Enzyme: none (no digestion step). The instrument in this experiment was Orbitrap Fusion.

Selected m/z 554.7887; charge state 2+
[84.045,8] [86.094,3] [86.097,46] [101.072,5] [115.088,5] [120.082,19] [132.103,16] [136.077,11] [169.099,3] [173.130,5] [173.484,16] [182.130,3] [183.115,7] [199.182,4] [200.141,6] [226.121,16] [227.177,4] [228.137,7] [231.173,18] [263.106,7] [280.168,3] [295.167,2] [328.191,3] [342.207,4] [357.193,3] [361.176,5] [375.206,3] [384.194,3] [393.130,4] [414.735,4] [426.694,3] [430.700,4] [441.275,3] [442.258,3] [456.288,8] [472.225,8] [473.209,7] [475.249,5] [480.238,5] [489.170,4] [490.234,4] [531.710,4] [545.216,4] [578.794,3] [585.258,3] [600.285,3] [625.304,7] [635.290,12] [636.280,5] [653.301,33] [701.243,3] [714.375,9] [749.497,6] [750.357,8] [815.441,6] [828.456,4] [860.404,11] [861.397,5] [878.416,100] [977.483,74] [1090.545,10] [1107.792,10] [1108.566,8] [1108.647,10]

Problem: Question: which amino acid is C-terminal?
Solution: Residue: leucine or isoleucine (L/I).

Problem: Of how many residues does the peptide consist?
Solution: 9 amino acid residues.

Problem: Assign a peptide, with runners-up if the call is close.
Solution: QVFDYPQVL (99%)

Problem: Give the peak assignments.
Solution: 132.103 y1 | 231.173 y2 | 456.288 y4 | 228.137 b2 | 375.206 b3 | 490.234 b4 | 653.301 b5 | 750.357 b6 | 878.416 b7 | 977.483 b8 | 342.207 y3-NH3 | 357.193 b3-H2O | 472.225 b4-H2O | 473.209 b4-NH3 | 635.290 b5-H2O | 636.280 b5-NH3 | 860.404 b7-H2O | 101.072 a1 | 200.141 a2 | 625.304 a5 | 226.121 internal PQ | 263.106 internal FD | 84.045 immonium Q-NH3 | 86.097 immonium L/I | 120.082 immonium F | 136.077 immonium Y

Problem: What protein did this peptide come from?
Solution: Exostosin-2 (EXT2, Q93063), residues 304 to 312.